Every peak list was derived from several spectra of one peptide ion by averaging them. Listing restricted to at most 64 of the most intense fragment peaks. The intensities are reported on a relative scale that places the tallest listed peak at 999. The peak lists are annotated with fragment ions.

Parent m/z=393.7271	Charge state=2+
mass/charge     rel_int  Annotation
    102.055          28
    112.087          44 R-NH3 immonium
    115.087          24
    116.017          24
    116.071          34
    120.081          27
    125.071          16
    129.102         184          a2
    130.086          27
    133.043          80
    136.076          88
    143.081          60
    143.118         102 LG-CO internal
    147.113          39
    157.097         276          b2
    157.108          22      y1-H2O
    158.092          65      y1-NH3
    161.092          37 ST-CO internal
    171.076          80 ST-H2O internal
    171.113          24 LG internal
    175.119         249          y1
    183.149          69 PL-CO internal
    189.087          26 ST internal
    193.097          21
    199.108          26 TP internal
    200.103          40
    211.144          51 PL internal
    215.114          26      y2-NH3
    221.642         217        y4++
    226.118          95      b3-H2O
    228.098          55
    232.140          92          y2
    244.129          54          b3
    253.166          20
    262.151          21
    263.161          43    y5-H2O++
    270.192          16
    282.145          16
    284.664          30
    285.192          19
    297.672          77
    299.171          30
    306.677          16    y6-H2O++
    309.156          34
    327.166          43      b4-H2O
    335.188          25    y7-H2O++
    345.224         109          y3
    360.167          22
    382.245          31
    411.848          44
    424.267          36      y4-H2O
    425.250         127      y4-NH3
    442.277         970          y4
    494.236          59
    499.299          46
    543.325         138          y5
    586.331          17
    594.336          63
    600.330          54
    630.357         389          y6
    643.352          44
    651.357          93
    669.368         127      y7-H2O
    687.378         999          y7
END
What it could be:
1) VGSTPLGR (confidence 99%)
Chemical formula: C33H59N11O11 | Theoretical neutral mass: 785.4396 Da | Explained intensity: 79% | Backbone bonds with an ion: 7 of 7 | Order not shown by the fragments: none

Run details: Sample source (organism): Homo sapiens. Fragmentation used: HCD.